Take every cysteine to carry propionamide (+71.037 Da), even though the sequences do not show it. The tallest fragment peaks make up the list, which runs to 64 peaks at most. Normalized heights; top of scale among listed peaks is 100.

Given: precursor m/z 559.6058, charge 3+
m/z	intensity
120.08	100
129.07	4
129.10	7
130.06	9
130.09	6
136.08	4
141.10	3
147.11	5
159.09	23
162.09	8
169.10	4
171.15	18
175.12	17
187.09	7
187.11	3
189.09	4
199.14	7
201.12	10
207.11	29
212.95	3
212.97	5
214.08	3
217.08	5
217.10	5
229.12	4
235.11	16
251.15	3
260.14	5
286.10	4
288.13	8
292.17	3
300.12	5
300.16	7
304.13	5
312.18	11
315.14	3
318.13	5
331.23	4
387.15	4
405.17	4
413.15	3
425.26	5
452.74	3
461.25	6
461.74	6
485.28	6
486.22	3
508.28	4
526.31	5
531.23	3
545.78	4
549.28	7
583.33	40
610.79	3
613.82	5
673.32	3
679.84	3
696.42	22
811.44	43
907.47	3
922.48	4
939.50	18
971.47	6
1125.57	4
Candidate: FSSETWQN(+0.98)LGTLHR
Reliability: 99%
Competing matches: none in contention
Modified residues: deamidation on N8 | Share of listed intensity explained: 70% | Protein: Putative protein-lysine deacylase ABHD14B (ABHD14B, A7YY28) | Observed mass: 1675.796 Da | Residues the ladder does not order: F1-S2, S3-E4
Matched peaks: 120.08: imm(F); 159.09: imm(W); 175.12: y1; 201.12: internal N(+0.98)L-CO; 207.11: a2; 217.10: b2-H2O; 229.12: internal N(+0.98)L; 235.11: b2; 251.15: internal LH; 260.14: internal TW-CO; 288.13: internal TW; 292.17: y5(2+); 300.12: internal SET-H2O; 304.13: b3-H2O; 312.18: y2; 315.14: internal WQ; 318.13: internal SET; 425.26: y3; 461.25: y8-H2O(2+); 461.74: y8-NH3(2+); 526.31: y4; 583.33: y5; 613.82: y10(2+); 696.42: y6; 811.44: y7; 922.48: y8-NH3; 939.50: y8; 1125.57: y9

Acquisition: Sample from Bos taurus. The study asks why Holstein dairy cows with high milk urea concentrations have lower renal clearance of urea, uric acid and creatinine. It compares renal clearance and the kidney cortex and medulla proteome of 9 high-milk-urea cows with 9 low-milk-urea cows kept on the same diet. Experimental condition: strain: German Holstein; material: kidney cortex and medulla; medium: total mixed ration, 15% crude protein. Protein digestion was performed with trypsin. Instrument: Q Exactive HF.